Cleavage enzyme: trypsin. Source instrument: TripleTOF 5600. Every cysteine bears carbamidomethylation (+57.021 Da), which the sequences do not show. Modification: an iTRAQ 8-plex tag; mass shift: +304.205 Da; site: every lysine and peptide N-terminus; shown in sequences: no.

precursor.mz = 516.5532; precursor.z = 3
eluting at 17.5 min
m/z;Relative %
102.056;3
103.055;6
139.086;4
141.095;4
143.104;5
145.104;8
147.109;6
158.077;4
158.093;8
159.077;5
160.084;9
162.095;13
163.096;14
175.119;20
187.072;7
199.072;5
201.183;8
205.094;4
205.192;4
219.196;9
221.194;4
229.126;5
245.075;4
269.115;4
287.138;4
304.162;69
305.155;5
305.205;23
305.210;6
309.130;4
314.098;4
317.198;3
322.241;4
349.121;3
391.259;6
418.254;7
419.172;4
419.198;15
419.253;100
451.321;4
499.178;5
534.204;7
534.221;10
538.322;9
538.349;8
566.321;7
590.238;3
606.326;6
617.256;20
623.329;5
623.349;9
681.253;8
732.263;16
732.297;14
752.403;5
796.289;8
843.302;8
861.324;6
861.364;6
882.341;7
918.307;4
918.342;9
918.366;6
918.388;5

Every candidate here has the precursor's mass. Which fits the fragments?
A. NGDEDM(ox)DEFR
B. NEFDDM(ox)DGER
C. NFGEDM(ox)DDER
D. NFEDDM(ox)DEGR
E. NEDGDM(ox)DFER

C, i.e. NFGEDM(ox)DDER. Ion types: b and y; matched: 2 for A, 3 for B, 9 for C, 3 for D and 3 for E.

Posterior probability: 99%
Labelled peaks: 419.253 b1, 304.162 y2, 175.119 y1, 617.256 y5-CH4SO, 534.221 y4, 538.322 a2, 623.349 b3, 918.342 y8-CH4SO, 158.093 y1-NH3, 796.289 y6, 681.253 y5, 187.072 int. GE, 566.321 b2, 391.259 a1, 861.324 y7-CH4SO, 606.326 b3-NH3, 752.403 b4, 159.077 int. GE-CO, 245.075 int. ED, 287.138 y2-NH3, 102.056 Imm-E